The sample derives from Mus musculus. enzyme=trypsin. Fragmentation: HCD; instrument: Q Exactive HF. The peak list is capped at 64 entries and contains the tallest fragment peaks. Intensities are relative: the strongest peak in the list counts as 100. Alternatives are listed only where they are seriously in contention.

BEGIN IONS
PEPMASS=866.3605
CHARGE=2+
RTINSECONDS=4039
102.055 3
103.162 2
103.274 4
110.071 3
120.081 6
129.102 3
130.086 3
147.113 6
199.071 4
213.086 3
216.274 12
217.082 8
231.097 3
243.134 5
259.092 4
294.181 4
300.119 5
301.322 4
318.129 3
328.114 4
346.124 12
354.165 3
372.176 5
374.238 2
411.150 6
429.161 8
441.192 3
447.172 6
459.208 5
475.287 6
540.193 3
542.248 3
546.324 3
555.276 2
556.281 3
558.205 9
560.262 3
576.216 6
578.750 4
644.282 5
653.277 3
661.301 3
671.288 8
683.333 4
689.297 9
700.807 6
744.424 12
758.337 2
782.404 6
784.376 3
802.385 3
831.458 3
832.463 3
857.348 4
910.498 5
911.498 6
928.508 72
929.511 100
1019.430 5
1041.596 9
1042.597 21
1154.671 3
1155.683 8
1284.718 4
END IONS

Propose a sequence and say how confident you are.
ESDPFHSSSSDDFFK 0.99

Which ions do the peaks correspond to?
147.11 (y(1)+), 294.18 (y(2)+), 556.28 (y(4)+), 758.34 (y(6)+), 1019.43 (y(9)+), 578.75 (y(10)++), 700.81 (y(12)++), 217.08 (b(2)+), 429.16 (b(4)+), 129.10 (y(1)-H2O+), 130.09 (y(1)-NH3+), 199.07 (b(2)-H2O+), 411.15 (b(4)-H2O+), 102.06 (a(1)+), 857.35 (parent-H2O++), 110.07 (imm(H)), 120.08 (imm(F))
Further peaks fit a co-eluting peptide: ETSEELLPSPTATQVK (2+, m/z 865.45): 231.10 (b(2)+), 318.13 (b(3)+), 374.24 (y(3)+), 447.17 (b(4)+), 475.29 (y(4)+), 546.32 (y(5)+), 576.22 (b(5)+), 689.30 (b(6)+), 744.42 (y(7)+), 802.39 (b(7)+), 831.46 (y(8)+), 928.51 (y(9)+), 1041.60 (y(10)+), 1154.67 (y(11)+)